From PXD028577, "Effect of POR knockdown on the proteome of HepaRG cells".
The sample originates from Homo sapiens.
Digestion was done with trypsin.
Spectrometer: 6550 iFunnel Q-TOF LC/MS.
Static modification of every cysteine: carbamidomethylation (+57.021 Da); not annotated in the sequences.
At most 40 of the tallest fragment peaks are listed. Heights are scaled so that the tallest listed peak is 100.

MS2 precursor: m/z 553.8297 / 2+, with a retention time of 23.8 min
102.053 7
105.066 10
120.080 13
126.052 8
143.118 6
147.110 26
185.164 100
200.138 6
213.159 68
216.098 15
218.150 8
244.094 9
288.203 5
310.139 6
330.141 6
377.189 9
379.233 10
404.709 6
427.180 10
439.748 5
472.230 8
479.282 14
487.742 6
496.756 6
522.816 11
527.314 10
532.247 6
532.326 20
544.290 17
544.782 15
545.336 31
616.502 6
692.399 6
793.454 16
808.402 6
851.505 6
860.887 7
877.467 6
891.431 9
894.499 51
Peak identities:
147.110,y1
545.336,y4
692.399,y5
793.454,y6
894.499,y7
213.159,b2
877.467,y7-NH3
185.164,a2
120.080,imm(F)
Best match: LVTTFK[+43.0058]NIK [0.75]; or LVTTFKNIK[+43.0058] [0.15]
Localization is not certain.